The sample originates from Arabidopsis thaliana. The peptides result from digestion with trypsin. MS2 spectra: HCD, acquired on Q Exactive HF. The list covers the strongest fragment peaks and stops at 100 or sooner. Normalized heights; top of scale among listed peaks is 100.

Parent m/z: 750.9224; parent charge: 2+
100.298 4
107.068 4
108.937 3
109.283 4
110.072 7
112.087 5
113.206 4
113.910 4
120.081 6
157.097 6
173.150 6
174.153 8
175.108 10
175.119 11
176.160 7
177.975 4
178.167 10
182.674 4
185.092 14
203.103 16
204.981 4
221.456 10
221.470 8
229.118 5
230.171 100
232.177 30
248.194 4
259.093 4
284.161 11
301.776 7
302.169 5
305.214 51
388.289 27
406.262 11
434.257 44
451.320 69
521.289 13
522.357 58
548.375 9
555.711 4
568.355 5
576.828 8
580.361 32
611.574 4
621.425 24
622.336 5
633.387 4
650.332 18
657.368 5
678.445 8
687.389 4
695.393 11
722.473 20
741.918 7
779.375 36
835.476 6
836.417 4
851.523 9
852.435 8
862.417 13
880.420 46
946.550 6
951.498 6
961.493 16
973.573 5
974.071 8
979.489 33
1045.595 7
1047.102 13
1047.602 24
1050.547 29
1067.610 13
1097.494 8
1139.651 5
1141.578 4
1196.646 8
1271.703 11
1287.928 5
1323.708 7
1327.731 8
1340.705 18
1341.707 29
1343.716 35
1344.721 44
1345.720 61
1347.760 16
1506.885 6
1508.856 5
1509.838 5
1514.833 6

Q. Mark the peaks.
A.
- y1 +K(tmtpro), 451.320
- y2 +A, 522.357
- y3 +V, 621.425
- y4 +T, 722.473
- y5 +E, 851.523
- b1 +(tmtpro)-E, 434.257
- b2 +S, 521.289
- b3 +E, 650.332
- b4 +E, 779.375
- b5 +T, 880.420
- b6 +V, 979.489
- b5-H2O, 862.417
- a1, 406.262
- a3, 622.336
- a6, 951.498
- prec-H2O++, 741.918
- tag ion, 305.214

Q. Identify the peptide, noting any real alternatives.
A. (tmtpro)-ESEETVAK(tmtpro) (confidence 99%)